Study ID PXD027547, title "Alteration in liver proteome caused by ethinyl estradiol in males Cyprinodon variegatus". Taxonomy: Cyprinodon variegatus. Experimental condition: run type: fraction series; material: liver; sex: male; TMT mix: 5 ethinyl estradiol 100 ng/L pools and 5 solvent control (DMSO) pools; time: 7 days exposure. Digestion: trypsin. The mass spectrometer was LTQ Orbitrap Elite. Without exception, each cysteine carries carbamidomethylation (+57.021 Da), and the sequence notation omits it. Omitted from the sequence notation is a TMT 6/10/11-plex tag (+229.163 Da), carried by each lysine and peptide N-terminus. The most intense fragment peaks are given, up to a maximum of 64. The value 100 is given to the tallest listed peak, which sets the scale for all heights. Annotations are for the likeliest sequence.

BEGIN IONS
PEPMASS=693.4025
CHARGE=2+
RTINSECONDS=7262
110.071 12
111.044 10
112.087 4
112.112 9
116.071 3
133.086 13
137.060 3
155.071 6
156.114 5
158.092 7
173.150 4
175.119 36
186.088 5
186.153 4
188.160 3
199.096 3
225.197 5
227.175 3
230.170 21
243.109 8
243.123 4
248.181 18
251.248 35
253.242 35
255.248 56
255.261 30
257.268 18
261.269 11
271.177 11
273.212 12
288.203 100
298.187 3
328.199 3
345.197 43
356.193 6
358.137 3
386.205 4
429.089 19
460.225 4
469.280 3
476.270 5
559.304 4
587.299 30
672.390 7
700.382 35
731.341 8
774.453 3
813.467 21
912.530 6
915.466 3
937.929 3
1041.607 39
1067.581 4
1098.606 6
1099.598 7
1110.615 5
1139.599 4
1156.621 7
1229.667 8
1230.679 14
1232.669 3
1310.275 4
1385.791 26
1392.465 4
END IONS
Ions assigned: y1 +R = 175.119; y2 +L = 288.203; y10 = 1041.607; b1 +N[Deamidated] = 345.197; b4 +GGQ = 587.299; b5 +I = 700.382; b6 +L = 813.467; b7 +V = 912.530; b9 +AD = 1098.606; y1-NH3 = 158.092; y2-NH3 = 271.177; y3-NH3 = 386.205; a4 = 559.304; a5 = 672.390; p = 1385.791; int. GQ = 186.088; int. IL = 227.175; int. GGQ = 243.109; int. GGQI = 356.193; immonium R-NH3 = 112.087; tag ion = 230.170
Peptide call: N[Deamidated]GGQILVADLR
Confidence in the match: 0.99
Mods: deamidation on N1 | Elemental formula: C57[13C]4H105N16[15N]O19 | Calculated mass: 1384.7877 Da | Intensity explained: 50% | Cleavages seen: 7 of 10 | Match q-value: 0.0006 | Species: Cyprinodon variegatus